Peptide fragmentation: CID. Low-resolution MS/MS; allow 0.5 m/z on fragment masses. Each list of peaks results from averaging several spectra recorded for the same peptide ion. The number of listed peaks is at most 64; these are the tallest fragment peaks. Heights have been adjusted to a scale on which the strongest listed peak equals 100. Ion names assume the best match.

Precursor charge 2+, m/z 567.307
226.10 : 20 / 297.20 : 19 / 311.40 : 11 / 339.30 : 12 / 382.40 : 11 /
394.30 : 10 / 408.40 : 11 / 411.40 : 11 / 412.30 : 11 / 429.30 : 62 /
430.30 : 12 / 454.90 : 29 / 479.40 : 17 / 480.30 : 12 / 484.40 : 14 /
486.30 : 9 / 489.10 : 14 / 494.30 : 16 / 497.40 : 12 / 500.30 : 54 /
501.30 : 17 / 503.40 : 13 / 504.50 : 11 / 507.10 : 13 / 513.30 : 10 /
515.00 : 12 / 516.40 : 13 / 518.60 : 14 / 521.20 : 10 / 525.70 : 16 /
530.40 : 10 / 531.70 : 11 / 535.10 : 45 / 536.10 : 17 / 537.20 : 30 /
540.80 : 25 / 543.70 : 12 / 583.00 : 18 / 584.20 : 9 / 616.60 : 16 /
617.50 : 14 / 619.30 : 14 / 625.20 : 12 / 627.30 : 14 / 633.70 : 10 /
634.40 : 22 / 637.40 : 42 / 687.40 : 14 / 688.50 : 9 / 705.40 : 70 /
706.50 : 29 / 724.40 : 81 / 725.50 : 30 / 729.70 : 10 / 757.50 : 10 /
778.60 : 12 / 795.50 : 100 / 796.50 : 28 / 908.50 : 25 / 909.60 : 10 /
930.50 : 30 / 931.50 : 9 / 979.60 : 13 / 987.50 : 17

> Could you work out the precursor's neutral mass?
1132.599 Da [(m/z − 1.00728) × 2].

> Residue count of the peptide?
12 residues long.

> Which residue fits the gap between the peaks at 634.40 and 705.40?
The match is alanine (A): gap 71.00, residue mass 71.04.

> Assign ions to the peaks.
y4 429.30, y5 +A 500.30, y6 +H 637.40, y7 +S 724.40, y8 +A 795.50, y9 +L 908.50, y9^2+ 454.90, y10 +A 979.60, b3 +GPA 226.10, b4 +L 339.30, b7 +ASH 634.40, b8 +A 705.40, b10 +PQ 930.50, b11 +G 987.50, b8-H2O 687.40, y4 isotope 430.30, y5 isotope 501.30, b8 isotope 706.50, y7 isotope 725.50, y8 isotope 796.50, y9 isotope 909.60, b10 isotope 931.50

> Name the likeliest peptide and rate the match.
- GPALASHAPQGK 99%

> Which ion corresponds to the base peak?
Assignment for m/z 795.50: y8, i.e. the last 8 residues (ASHAPQGK), charge 1+.

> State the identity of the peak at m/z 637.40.
That peak, m/z 637.40, is y6: the last 6 residues (HAPQGK), charge 1+.

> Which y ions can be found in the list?
y4, y5, y6, y7, y8, y9 and y10.

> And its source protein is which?
Phosphoribosylformylglycinamidine synthase (purL, P15254), residues 62 to 73.